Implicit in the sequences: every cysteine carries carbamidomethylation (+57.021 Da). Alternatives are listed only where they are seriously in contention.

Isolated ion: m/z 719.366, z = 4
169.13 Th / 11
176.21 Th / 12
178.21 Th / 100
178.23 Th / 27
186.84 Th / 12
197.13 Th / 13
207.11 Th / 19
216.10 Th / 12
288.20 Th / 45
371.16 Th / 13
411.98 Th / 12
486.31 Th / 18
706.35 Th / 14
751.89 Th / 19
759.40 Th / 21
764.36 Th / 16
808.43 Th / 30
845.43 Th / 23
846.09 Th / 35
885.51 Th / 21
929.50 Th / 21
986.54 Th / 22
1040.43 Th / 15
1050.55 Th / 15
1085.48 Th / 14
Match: CNTNTAIELK[+114.0429]LVRFPEDLENDIR, probability 90%
Modified residues: a diglycine remnant of ubiquitin on K10
Calculated mass: 2873.4342 Da
Intensity explained: 24%
Neutral mass: 2873.435 Da
Ions assigned: 288.20 is y2+; 751.89 is y12++; 759.40 is y6+; 808.43 is y13++; 929.50 is y14++

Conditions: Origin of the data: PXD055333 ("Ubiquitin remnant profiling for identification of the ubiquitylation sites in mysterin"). Taxonomy: Homo sapiens. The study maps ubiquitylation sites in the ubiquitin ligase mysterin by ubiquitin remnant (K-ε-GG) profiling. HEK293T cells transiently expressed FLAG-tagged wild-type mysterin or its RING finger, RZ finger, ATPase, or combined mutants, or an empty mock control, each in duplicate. Enzyme: trypsin. Precursors were fragmented using HCD; instrument: Orbitrap Fusion Lumos.